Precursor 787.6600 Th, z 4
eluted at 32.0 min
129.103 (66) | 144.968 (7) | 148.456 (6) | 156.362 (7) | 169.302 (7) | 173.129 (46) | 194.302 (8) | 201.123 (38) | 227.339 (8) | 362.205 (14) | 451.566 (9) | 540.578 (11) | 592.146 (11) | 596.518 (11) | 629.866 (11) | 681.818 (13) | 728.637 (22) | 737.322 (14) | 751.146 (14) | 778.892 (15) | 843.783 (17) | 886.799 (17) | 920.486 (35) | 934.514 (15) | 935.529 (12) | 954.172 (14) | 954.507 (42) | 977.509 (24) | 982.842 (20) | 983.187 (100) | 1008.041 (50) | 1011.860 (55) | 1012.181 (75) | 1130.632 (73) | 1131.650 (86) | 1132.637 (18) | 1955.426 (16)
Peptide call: LSSTTQN[Deamidated]NTGKPATSSANQKPVGLTGLATSSK
Conf.: 30%
Could also be: LSSTTQNN[Deamidated]TGKPATSSANQKPVGLTGLATSSK (30%); LSSTTQ[Deamidated]NNTGKPATSSANQKPVGLTGLATSSK (20%); LSSTTQNNTGKPATSSANQKPVGLTGLATSSK with an M+1 precursor (10%)
Species: Homo sapiens | Observed mass: 3146.611 Da
Peak assignments, taking the likeliest candidate:
mz,ion
129.103,y1-H2O
173.129,a2
201.123,b2
629.866,y13++
886.799,y27+++
920.486,y28+++
934.514,y10
954.172,y29+++
954.507,y29+++ iso1
983.187,y30+++
1008.041,y21++
1012.181,y31+++
1130.632,y12

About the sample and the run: The sample material stems from Homo sapiens. Protease used: trypsin. The technique used to fragment the peptides was HCD.